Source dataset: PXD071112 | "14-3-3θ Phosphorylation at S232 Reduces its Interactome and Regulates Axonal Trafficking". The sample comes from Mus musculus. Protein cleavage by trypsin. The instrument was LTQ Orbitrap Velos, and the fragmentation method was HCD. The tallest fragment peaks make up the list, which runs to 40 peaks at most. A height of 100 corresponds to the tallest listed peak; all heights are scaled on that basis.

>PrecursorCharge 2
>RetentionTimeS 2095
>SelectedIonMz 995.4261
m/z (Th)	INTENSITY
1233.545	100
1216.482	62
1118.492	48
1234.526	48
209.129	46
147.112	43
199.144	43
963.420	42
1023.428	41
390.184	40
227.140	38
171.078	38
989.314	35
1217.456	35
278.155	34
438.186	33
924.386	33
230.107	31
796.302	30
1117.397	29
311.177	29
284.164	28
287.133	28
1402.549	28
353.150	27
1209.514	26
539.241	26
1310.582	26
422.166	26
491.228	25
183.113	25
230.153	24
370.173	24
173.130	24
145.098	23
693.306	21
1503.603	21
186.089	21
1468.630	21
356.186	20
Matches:
#1 [Acetyl]-LAEQAERYDDM[Oxidation]ATC[Carbamidomethyl]MK 85%
Mods: acetylation on the N-terminus, oxidation on M11 and carbamidomethylation on C14 | Monoisotopic mass: 1988.8278 Da | Precursor mass error: +4.9 ppm | Bond coverage: 8 of 15 | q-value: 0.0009 | Protein match: 14-3-3 protein theta (Ywhaq, P68254) | Residues: 12-27 | Observed mass: 1988.838 Da
Peak annotations:
m/z 147.112: y1
m/z 199.144: a2
m/z 209.129: b2-H2O
m/z 227.140: b2
m/z 278.155: y2
m/z 356.186: b3
m/z 438.186: y3
m/z 539.241: y4
m/z 693.306: y6-CH4SO
m/z 963.420: precursor-CH4SO(2+)
m/z 1118.492: b9
m/z 1233.545: b10